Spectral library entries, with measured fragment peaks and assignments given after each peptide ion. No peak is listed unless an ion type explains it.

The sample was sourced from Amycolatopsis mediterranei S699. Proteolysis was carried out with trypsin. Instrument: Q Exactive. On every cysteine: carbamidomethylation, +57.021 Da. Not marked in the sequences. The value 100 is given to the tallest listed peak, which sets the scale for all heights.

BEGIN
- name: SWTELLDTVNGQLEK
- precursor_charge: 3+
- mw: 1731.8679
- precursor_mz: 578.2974
  ProductMz  I(rel) [%]         ion
    231.098          39 internal TE
    246.123          46         a2+
    274.119          20         b2+
    300.128          19 internal NGQ
    344.181          20 internal TEL
    486.199          16     b4-H2O+
    504.213          13         b4+
    574.315          21         y5+
    599.277          16     b5-H2O+
    617.293          12         b5+
    688.360         100         y6+
    787.424          33         y7+
    888.478          15         y8+
END
Reliability: 99%

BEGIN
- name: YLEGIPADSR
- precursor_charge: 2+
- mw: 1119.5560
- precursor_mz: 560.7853
  ProductMz  I(rel) [%]         ion
     84.045           7  imm(E-H2O)
     86.097          90    imm(L/I)
    102.055           4      imm(E)
    136.076          92      imm(Y)
    143.118           6 internal GI-CO
    158.092           2     y1-NH3+
    159.077           2 internal EG-CO
    171.113           5 internal GI
    175.119          16         y1+
    187.071           7 internal EG
    215.138           8 internal LE-CO
    243.134           4 internal LE
    249.159          84         a2+
    262.151          56         y2+
    273.136           7        y5++
    277.154          30         b2+
    300.154          14 internal LEG
    435.221           2         a4+
    463.216          12         b4+
    528.238           6     y5-NH3+
    545.267         100         y5+
    658.349           5         y6+
    715.371          37         y7+
    826.399           8     y8-H2O+
    844.415          63         y8+
    957.491           6         y9+
END
Reliability: 99%

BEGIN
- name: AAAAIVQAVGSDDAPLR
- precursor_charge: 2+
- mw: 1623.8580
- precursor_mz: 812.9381
  ProductMz  I(rel) [%]         ion
    214.118          48         b3+
    285.155         100         b4+
    370.244          19         a5+
    398.238          41         b5+
    456.291          40         y4+
    830.398          68         y8+
    929.466          61         y9+
   1000.494          58        y10+
   1128.567          69        y11+
   1227.624          74        y12+
END
Reliability: 99%

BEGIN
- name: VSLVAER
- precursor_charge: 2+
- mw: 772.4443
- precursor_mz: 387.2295
  ProductMz  I(rel) [%]         ion
     60.045           2      imm(S)
     72.081         100      imm(V)
     84.045           3  imm(E-H2O)
     86.097          67    imm(L/I)
    102.055           2      imm(E)
    143.118           3 internal VA-CO
    158.092           4     y1-NH3+
    159.113          21         a2+
    169.098           3     b2-H2O+
    171.113           2 internal VA
    173.128          10 internal SL-CO
    175.119          22         y1+
    183.112           5 internal SL-H2O
    185.165           9 internal LV-CO
    187.108          16         b2+
    201.123           6 internal SL
    213.159           3 internal LV
    282.181          10     b3-H2O+
    287.136           2     y2-NH3+
    300.193           3         b3+
    304.162           3         y2+
    358.170           4     y3-NH3+
    375.197          26         y3+
    474.267          35         y4+
    587.349          31         y5+
    656.371           3     y6-H2O+
    674.382          24         y6+
END
Reliability: 99%